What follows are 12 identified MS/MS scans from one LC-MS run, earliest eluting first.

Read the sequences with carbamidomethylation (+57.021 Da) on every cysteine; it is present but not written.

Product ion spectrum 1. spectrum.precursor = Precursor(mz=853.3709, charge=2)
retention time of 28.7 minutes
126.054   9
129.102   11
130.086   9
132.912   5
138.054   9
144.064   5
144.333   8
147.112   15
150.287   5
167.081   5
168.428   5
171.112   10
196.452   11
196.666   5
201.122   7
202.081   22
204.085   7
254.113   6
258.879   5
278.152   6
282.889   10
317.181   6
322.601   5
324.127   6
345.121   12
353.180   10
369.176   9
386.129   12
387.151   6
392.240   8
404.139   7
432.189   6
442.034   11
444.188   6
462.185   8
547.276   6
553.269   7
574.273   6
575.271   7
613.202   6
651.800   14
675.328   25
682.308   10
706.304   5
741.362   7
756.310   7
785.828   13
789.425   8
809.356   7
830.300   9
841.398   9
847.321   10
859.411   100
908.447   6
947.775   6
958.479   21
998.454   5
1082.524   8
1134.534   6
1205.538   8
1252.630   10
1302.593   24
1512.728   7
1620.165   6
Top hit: SNSDPSCVPSPTGSADK
Reliability: 90%
Not ruled out: n/a
Monoisotopic mass: 1704.7261 Da; Precursor error: +0.7 ppm; Intensity explained: 49%; Observed mass: 1704.727 Da; Order not shown by the fragments: S1-N2, S3-D4, S6-C7, P9-S10, P11-D16
Explained peaks: 129.102 -> y_1-H2O; 130.086 -> y_1-NH3; 147.112 -> y_1; 202.081 -> b_2; 345.121 -> int. PSC; 386.129 -> b_4-H2O; 387.151 -> int. SDPS; 404.139 -> b_4; 444.188 -> int. PSCV; 651.800 -> y_13 2+; 675.328 -> y_7; 830.300 -> b_8-NH3; 841.398 -> y_9-H2O; 847.321 -> b_8; 859.411 -> y_9; 958.479 -> y_10; 1205.538 -> y_12; 1302.593 -> y_13

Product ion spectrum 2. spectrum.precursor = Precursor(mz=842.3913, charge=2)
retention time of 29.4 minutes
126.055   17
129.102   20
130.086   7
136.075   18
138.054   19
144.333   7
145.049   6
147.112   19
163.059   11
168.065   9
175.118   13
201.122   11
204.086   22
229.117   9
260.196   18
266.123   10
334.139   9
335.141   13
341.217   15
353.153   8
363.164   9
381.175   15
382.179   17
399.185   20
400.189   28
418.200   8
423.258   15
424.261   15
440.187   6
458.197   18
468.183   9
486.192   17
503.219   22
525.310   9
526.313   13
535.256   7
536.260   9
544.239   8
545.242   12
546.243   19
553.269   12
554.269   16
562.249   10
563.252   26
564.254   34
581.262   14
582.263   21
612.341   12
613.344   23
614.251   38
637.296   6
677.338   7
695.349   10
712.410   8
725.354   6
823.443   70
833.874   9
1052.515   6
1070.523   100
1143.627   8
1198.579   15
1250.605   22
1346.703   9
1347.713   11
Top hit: SSSSHQPTFTASQYR
Reliability: 90%
Not ruled out: n/a
Monoisotopic mass: 1682.7649 Da; Precursor error: +1.9 ppm; Intensity explained: 27%; Observed mass: 1682.768 Da; Order not shown by the fragments: S1-H5, P7-F9, T10-A11, S12-Y14
Explained peaks: 136.075 -> Y immonium; 175.118 -> y_1; 353.153 -> int. SHQ; 440.187 -> int. SSHQ; 458.197 -> a_5; 468.183 -> b_5-H2O; 486.192 -> b_5; 535.256 -> y_4-H2O; 553.269 -> y_4; 614.251 -> b_6; 725.354 -> y_6; 833.874 -> p-NH3 2+; 1052.515 -> y_9-H2O; 1070.523 -> y_9; 1198.579 -> y_10

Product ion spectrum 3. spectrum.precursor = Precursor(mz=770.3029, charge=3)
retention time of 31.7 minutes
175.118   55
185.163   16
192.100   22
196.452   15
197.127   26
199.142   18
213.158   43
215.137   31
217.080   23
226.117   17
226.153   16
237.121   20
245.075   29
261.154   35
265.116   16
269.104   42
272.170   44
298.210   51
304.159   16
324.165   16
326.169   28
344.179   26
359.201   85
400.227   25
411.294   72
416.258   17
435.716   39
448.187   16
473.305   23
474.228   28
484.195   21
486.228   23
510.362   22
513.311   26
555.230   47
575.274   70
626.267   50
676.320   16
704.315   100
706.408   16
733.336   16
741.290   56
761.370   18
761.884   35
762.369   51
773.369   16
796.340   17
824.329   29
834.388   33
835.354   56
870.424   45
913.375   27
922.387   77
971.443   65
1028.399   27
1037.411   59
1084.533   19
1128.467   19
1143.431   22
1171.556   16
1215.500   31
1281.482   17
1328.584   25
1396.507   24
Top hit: HMSQAADTADDEDSMETDSPR
Reliability: 99%
Not ruled out: n/a
Monoisotopic mass: 2307.8856 Da; Precursor error: +0.6 ppm; Intensity explained: 48%; Observed mass: 2307.887 Da; Order not shown by the fragments: H1-M2, S3-Q4, T8-A9
Explained peaks: 175.118 -> y_1; 217.080 -> int. DT; 245.075 -> int. DE; 269.104 -> b_2; 272.170 -> y_2; 359.201 -> y_3; 448.187 -> b_9-H2O 2+; 474.228 -> y_4; 484.195 -> b_4; 555.230 -> b_5; 575.274 -> y_5; 626.267 -> b_6; 704.315 -> y_6; 741.290 -> b_7; 824.329 -> b_8-H2O; 835.354 -> y_7; 913.375 -> b_9; 922.387 -> y_8; 1028.399 -> b_10; 1037.411 -> y_9; 1143.431 -> b_11; 1281.482 -> y_11; 1396.507 -> y_12

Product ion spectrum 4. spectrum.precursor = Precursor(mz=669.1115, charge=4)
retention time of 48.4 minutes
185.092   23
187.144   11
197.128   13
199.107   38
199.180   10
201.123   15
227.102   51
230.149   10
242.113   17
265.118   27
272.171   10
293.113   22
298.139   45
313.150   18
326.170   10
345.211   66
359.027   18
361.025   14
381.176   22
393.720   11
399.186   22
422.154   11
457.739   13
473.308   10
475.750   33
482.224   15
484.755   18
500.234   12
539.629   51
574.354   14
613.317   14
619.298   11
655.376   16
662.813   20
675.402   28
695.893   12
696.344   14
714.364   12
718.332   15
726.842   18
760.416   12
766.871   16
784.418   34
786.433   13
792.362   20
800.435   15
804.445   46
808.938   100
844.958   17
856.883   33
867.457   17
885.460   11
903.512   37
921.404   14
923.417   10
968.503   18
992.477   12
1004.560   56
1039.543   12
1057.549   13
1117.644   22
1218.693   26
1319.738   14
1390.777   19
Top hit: GTTAKPVETTAPEATTLTVETTKPTK
Reliability: 99%
Not ruled out: n/a
Monoisotopic mass: 2672.4120 Da; Precursor error: +1.8 ppm; Intensity explained: 67%; Observed mass: 2672.417 Da; Order not shown by the fragments: G1-V7, T10-A11, P24-K26
Explained peaks: 197.128 -> int. PV; 199.107 -> int. PT; 201.123 -> int. TV; 227.102 -> int. PE; 230.149 -> y_2-H2O; 242.113 -> b_3-H2O; 298.139 -> int. APE; 313.150 -> b_4-H2O; 326.170 -> int. PVE; 345.211 -> y_3; 393.720 -> y_7-H2O 2+; 399.186 -> int. TAPE; 473.308 -> y_4; 484.755 -> b_10-H2O 2+; 500.234 -> int. PEATT; 539.629 -> y_15 3+; 574.354 -> y_5; 613.317 -> int. PEATTL; 655.376 -> b_7; 675.402 -> y_6; 695.893 -> y_13 2+; 760.416 -> y_14 2+; 784.418 -> b_8; 786.433 -> y_7-H2O; 804.445 -> y_7; 808.938 -> y_15 2+; 867.457 -> b_9-H2O; 885.460 -> b_9; 903.512 -> y_8; 968.503 -> b_10-H2O; 1004.560 -> y_9; 1039.543 -> b_11-H2O; 1057.549 -> b_11; 1117.644 -> y_10; 1218.693 -> y_11; 1319.738 -> y_12; 1390.777 -> y_13

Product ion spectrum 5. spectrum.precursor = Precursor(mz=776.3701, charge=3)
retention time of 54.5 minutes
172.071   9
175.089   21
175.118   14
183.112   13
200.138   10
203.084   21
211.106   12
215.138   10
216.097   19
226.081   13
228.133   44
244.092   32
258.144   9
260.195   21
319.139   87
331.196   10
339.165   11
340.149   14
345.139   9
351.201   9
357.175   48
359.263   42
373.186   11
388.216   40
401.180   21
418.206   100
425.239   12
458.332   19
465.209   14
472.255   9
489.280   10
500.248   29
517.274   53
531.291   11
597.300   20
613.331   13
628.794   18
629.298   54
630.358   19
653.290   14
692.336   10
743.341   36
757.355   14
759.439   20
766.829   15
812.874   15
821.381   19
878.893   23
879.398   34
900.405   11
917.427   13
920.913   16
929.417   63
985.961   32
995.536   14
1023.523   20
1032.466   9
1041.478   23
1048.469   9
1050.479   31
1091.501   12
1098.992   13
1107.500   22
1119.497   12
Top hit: INELTDQMEEEHRIANEQK
Reliability: 90%
Not ruled out: n/a
Monoisotopic mass: 2326.0859 Da; Precursor error: +1.1 ppm; Intensity explained: 35%; Observed mass: 2326.088 Da; Order not shown by the fragments: M8-E11, H12-K19
Explained peaks: 200.138 -> a_2; 211.106 -> b_2-NH3; 228.133 -> b_2; 258.144 -> y_2-NH3; 339.165 -> b_3-H2O; 340.149 -> b_3-NH3; 345.139 -> int. TDQ; 357.175 -> b_3; 500.248 -> y_4-H2O; 757.355 -> y_12 2+; 812.874 -> y_13-NH3 2+; 821.381 -> y_13 2+; 878.893 -> y_14 2+; 879.398 -> y_14 2+ isotope; 920.913 -> y_15-NH3 2+; 929.417 -> y_15 2+; 985.961 -> y_16 2+; 995.536 -> y_8; 1041.478 -> y_17-H2O 2+; 1050.479 -> y_17 2+; 1098.992 -> y_18-NH3 2+; 1107.500 -> y_18 2+

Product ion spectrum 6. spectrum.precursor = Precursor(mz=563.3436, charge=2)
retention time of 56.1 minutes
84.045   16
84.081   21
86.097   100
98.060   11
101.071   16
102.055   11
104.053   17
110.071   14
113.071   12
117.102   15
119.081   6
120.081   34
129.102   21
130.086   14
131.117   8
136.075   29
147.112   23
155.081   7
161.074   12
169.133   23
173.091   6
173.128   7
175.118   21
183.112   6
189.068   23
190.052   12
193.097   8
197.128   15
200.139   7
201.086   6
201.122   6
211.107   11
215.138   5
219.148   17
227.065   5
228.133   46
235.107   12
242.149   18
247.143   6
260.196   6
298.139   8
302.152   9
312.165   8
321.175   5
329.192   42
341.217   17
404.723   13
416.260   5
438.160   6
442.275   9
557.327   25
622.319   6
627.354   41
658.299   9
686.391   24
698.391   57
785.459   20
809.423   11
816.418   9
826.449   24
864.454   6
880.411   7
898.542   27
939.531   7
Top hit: VQLVQAAIQR
Reliability: 90%
Not ruled out: n/a
Monoisotopic mass: 1124.6666 Da; Precursor error: +5.4 ppm; Intensity explained: 30%; Observed mass: 1124.673 Da; Order not shown by the fragments: V1-Q2, Q5-A7, I8-Q9
Explained peaks: 84.045 -> Q-NH3 immonium; 86.097 -> L/I immonium; 101.071 -> Q immonium; 175.118 -> y_1; 200.139 -> a_2; 211.107 -> b_2-NH3; 228.133 -> b_2; 341.217 -> b_3; 416.260 -> y_3; 686.391 -> y_6; 785.459 -> y_7; 898.542 -> y_8
Another precursor seems to contribute: GMLQAGQIPGR (2+, m/z 564.30): 189.068 -> b_2; 302.152 -> b_3; 329.192 -> y_3; 442.275 -> y_4; 627.354 -> y_6; 698.391 -> y_7; 826.449 -> y_8; 939.531 -> y_9

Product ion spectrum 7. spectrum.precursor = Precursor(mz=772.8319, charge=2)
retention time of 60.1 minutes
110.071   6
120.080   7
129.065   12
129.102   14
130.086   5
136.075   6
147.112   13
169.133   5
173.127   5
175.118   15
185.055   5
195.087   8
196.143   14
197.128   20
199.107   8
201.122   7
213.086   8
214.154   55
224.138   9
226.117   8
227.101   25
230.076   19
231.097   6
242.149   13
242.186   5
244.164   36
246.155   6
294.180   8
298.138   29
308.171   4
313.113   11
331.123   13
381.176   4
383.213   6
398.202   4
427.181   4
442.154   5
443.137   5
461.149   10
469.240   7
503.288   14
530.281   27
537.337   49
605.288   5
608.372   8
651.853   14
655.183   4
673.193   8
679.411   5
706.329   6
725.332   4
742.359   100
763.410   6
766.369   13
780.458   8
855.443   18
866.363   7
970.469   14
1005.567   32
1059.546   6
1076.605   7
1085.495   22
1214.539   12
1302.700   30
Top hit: DNTEDDIPDFHAR
Reliability: 99%
Not ruled out: n/a
Monoisotopic mass: 1543.6539 Da; Precursor error: -3.0 ppm; Intensity explained: 35%; Observed mass: 1543.649 Da; Order not shown by the fragments: D1-N2, P8-D9
Explained peaks: 110.071 -> H immonium; 120.080 -> F immonium; 175.118 -> y_1; 230.076 -> b_2; 246.155 -> y_2; 313.113 -> b_3-H2O; 331.123 -> b_3; 383.213 -> y_3; 442.154 -> b_4-H2O; 443.137 -> b_4-NH3; 461.149 -> int. TEDD; 530.281 -> y_4; 673.193 -> b_6-NH3; 725.332 -> y_6-NH3; 742.359 -> y_6; 855.443 -> y_7; 970.469 -> y_8; 1085.495 -> y_9; 1214.539 -> y_10
Another precursor seems to contribute: QIPEAPQTAAPPVPK (2+, m/z 772.43): 147.112 -> y_1; 242.149 -> b_2; 244.164 -> y_2; 537.337 -> y_5; 608.372 -> y_6; 679.411 -> y_7; 780.458 -> y_8; 1005.567 -> y_10; 1076.605 -> y_11; 1302.700 -> y_13

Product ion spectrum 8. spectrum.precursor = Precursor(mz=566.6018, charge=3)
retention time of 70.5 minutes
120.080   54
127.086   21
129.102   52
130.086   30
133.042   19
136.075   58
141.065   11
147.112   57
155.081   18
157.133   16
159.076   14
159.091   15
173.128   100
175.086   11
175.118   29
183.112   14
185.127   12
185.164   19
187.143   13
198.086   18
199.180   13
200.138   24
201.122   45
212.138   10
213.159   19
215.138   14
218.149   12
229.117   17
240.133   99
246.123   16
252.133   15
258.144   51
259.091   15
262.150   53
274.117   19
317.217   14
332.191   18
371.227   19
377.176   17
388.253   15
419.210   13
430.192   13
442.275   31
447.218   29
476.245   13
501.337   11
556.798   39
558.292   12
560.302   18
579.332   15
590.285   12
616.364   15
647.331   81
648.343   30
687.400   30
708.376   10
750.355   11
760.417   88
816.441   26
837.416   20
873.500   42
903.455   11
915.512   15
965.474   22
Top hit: GPPPNLSDCIGNVDSR
Reliability: 90%
Not ruled out: n/a
Monoisotopic mass: 1696.7839 Da; Precursor error: -0.2 ppm; Intensity explained: 12%; Observed mass: 1696.784 Da; Order not shown by the fragments: G1-P2, P4-G11
Explained peaks: 127.086 -> a_2; 133.042 -> C(cam) immonium; 155.081 -> b_2; 175.118 -> y_1; 252.133 -> b_3; 262.150 -> y_2; 377.176 -> y_3; 476.245 -> y_4; 590.285 -> y_5

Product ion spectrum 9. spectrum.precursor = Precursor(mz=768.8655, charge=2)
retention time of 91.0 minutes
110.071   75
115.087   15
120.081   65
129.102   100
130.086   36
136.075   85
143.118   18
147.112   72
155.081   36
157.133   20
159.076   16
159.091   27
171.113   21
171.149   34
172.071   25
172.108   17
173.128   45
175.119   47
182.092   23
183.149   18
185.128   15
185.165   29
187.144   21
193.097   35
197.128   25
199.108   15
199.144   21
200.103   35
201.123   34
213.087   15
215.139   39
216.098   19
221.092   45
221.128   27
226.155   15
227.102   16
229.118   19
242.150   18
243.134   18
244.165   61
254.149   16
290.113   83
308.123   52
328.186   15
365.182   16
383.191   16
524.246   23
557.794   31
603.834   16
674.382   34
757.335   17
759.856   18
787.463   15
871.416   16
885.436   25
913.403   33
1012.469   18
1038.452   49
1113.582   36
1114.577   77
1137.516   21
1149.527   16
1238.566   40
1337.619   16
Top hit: QAVTVSYFYDSTR
Reliability: 90%
Not ruled out: n/a
Monoisotopic mass: 1535.7256 Da; Precursor error: -6.0 ppm; Intensity explained: 21%; Observed mass: 1535.716 Da; Order not shown by the fragments: Q1-A2, S6-T12
Explained peaks: 120.081 -> F immonium; 136.075 -> Y immonium; 172.108 -> a_2; 175.119 -> y_1; 182.092 -> b_2-H2O; 200.103 -> b_2; 383.191 -> b_4-NH3; 759.856 -> p-H2O 2+; 1038.452 -> y_8; 1137.516 -> y_9; 1238.566 -> y_10

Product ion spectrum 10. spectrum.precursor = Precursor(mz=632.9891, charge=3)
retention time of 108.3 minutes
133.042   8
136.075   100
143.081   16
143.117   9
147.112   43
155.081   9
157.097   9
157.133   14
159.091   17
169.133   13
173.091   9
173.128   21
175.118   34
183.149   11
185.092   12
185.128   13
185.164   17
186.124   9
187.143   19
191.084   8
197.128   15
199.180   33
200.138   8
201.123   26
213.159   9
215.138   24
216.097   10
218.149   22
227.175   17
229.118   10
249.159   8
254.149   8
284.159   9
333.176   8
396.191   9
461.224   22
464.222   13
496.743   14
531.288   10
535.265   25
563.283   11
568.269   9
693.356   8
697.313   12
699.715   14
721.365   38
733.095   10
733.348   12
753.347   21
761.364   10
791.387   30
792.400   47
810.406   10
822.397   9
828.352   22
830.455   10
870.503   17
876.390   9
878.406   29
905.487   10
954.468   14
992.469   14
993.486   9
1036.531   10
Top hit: EHGATSLGPAALASVAMASR
Reliability: 90%
Not ruled out: n/a
Monoisotopic mass: 1895.9523 Da; Precursor error: -3.6 ppm; Intensity explained: 21%; Observed mass: 1895.945 Da; Order not shown by the fragments: E1-G8, P9-A10, S14-V15, A16-S19
Explained peaks: 175.118 -> y_1; 461.224 -> b_10 2+; 496.743 -> b_11 2+; 535.265 -> y_5; 721.365 -> y_7; 753.347 -> b_8; 792.400 -> y_8; 905.487 -> y_9; 992.469 -> b_11

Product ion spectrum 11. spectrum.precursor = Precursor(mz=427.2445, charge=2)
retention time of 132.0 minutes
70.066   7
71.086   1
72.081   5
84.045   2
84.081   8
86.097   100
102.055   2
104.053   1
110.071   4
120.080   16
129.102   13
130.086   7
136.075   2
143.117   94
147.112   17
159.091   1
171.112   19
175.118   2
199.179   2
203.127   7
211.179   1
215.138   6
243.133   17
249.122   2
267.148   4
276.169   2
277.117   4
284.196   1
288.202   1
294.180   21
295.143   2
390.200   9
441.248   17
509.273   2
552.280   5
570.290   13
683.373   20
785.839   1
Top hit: GLLEFFK
Reliability: 99%
Not ruled out: n/a
Monoisotopic mass: 852.4745 Da; Precursor error: -0.1 ppm; Intensity explained: 91%; Observed mass: 852.474 Da; Order not shown by the fragments: G1-L2
Explained peaks: 84.045 -> E-H2O immonium; 84.081 -> K-NH3 immonium; 86.097 -> L/I immonium; 102.055 -> E immonium; 120.080 -> F immonium; 129.102 -> y_1-H2O; 130.086 -> y_1-NH3; 143.117 -> a_2; 147.112 -> y_1; 171.112 -> b_2; 215.138 -> int. LE-CO; 243.133 -> int. LE; 249.122 -> int. EF-CO; 267.148 -> int. FF-CO; 276.169 -> y_2-H2O; 277.117 -> int. EF; 284.196 -> b_3; 294.180 -> y_2; 295.143 -> int. FF; 390.200 -> int. LEF; 441.248 -> y_3; 552.280 -> y_4-H2O; 570.290 -> y_4; 683.373 -> y_5

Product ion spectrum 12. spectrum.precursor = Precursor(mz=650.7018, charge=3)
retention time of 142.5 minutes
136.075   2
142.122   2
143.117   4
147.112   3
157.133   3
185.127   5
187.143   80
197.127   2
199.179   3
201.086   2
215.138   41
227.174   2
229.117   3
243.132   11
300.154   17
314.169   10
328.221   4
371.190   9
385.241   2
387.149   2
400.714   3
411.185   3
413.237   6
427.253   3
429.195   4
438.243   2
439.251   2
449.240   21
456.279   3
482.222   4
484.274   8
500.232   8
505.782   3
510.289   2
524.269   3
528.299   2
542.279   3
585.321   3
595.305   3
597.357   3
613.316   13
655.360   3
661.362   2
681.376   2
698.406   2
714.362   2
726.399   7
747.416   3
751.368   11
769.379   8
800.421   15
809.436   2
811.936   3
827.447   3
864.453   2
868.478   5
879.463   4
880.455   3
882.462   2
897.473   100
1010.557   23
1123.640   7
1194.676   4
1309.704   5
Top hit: TLLEALDAILPPSRPTDK
Reliability: 90%
Not ruled out: n/a
Monoisotopic mass: 1949.0833 Da; Precursor error: +0.1 ppm; Intensity explained: 80%; Observed mass: 1949.084 Da; Order not shown by the fragments: T1-L2, P12-D17
Explained peaks: 147.112 -> y_1; 157.133 -> int. AL-CO; 185.127 -> int. AL; 187.143 -> a_2; 197.127 -> b_2-H2O; 199.179 -> int. LL-CO; 201.086 -> int. EA; 215.138 -> b_2; 227.174 -> int. LL; 229.117 -> int. LD; 243.132 -> int. LE; 300.154 -> int. ALD; 314.169 -> int. LEA; 328.221 -> b_3; 371.190 -> int. ALDA; 400.714 -> y_7 2+; 413.237 -> int. LDAI; 427.253 -> int. LLEA; 429.195 -> int. EALD; 438.243 -> int. PPSR; 439.251 -> b_4-H2O; 449.240 -> y_8 2+; 505.782 -> y_9 2+; 510.289 -> b_5-H2O; 528.299 -> b_5; 655.360 -> y_12 2+; 747.416 -> y_14 2+; 800.421 -> y_7; 809.436 -> b_8-H2O; 811.936 -> y_15 2+; 827.447 -> b_8; 868.478 -> y_16 2+; 879.463 -> y_8-H2O; 880.455 -> y_8-NH3; 897.473 -> y_8; 1010.557 -> y_9; 1123.640 -> y_10; 1194.676 -> y_11; 1309.704 -> y_12

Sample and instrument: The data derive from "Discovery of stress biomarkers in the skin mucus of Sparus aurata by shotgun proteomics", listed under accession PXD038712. Sample organism: Sparus aurata. Sample conditions: material: skin mucus; treatment: hypoxia. Proteolysis was carried out with trypsin. The instrument in this experiment was Q Exactive.